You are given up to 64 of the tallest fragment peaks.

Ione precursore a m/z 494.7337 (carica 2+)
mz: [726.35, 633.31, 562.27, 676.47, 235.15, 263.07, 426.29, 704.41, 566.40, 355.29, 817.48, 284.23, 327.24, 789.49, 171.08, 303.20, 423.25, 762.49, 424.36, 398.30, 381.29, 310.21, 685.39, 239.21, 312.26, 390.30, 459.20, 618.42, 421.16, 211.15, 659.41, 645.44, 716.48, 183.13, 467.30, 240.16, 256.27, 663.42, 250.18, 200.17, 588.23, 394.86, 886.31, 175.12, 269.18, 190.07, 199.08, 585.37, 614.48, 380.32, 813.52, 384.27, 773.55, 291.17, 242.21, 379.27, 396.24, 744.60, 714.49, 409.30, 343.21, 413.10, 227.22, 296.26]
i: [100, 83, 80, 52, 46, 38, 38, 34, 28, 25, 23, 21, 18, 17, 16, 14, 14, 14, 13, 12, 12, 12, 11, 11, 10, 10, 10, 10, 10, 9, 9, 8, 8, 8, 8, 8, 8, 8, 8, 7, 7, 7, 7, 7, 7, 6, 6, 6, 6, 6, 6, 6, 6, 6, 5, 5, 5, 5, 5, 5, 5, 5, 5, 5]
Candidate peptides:
1) YVC[Carbamidomethyl]GQYAK	0.90
Modifications: carbamidomethylation on C3; Molecular formula: C44H65N11O13S; Mass error: +4.5 ppm; Backbone bonds with an ion: 3 of 7; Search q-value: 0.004; Source protein: Sperm-associated antigen 6 (CGC20_31380, A0A3Q8IEY0); Organism: Leishmania donovani
Explained peaks: 381.29 y3 | 566.40 y5 | 726.35 y6 | 263.07 b2 | 423.25 b3 | 200.17 y2-H2O | 235.15 a2

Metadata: Organism of origin: Leishmania donovani. Conditions of this sample: strain: HU3; material: promastigote cells; time: mid-logarithmic growth phase; medium: RPMI with 10% fetal bovine serum and hemin. The peptides come from proteins digested with trypsin. The instrument was LTQ Orbitrap Velos. Fragment tolerance: 0.5 m/z.